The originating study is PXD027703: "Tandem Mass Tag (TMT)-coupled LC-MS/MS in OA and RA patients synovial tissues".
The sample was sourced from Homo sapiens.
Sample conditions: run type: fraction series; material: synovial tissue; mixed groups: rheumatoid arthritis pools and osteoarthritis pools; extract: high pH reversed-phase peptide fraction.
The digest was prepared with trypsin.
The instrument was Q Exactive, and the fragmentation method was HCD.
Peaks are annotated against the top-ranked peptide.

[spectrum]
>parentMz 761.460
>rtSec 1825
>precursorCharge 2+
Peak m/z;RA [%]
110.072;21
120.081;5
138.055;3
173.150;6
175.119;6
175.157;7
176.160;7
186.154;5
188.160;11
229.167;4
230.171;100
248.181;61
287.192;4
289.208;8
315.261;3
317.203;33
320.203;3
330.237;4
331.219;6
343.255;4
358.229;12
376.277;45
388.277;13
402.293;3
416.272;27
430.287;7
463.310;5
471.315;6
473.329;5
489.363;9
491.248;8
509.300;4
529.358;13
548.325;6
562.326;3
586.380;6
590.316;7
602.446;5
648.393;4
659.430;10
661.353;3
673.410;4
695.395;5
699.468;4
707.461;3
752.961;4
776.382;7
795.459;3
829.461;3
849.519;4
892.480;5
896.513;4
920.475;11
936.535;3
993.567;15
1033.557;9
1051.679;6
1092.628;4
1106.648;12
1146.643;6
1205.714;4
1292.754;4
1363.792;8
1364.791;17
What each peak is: 230.171 tag ion; 376.277 y(1); 317.203 b(1); 416.272 b(2); 993.567 y(7); 529.358 b(3); 388.277 a(2); 1106.648 y(8); 920.475 b(7); 489.363 y(2); 1033.557 b(8); 289.208 a(1); 586.380 b(4); 1146.643 b(9); 892.480 a(7); 602.446 y(3); 673.410 b(5); 1205.714 y(9); 849.519 y(5); 936.535 y(6)
Peptide call: [+229.1629]-SVIGSSC[+57.0215]LIK[+229.1629] - 0.99
Modifications: a TMT 6/10/11-plex tag on the N-terminus, carbamidomethylation on C7 and a TMT 6/10/11-plex tag on K10
Chemical formula: C61[13C]8H122N14[15N]2O19S
Matched intensity: 51%
Backbone bonds with an ion: 8 of 9
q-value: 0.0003
Protein match: Translation initiation factor eIF2B subunit gamma (EIF2B3, Q9NR50)
Residues the ladder does not order: S6-C7